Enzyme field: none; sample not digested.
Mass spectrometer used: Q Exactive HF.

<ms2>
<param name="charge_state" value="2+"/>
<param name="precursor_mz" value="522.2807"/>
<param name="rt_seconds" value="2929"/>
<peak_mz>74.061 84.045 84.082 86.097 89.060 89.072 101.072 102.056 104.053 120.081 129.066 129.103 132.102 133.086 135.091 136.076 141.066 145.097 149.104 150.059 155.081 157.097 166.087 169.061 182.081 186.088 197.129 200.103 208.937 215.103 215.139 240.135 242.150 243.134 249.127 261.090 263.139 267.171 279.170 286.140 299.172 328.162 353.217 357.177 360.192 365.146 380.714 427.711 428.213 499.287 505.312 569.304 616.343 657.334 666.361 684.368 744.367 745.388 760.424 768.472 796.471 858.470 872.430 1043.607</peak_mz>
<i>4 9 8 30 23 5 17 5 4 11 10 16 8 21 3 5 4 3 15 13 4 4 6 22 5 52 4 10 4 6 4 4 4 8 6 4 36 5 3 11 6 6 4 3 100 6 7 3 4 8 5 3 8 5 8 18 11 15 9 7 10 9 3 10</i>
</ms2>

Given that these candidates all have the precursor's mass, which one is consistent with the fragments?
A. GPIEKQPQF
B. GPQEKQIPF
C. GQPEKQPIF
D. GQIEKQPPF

It's D: GQIEKQPPF.

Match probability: 0.99
Fragment ions: 84.05 [immonium E-H2O]; 84.08 [immonium K-NH3]; 86.10 [immonium L/I]; 101.07 [immonium Q]; 102.06 [immonium E]; 120.08 [immonium F]; 166.09 [y1+]; 169.06 [b2-NH3+]; 186.09 [b2+]; 215.14 [internal IE-CO]; 242.15 [internal QI]; 243.13 [internal IE]; 263.14 [y2+]; 299.17 [b3+]; 360.19 [y3+]; 428.21 [b4+]; 499.29 [internal QIEK]; 616.34 [y5+]; 666.36 [b6-H2O+]; 684.37 [b6+]; 745.39 [y6+]; 858.47 [y7+]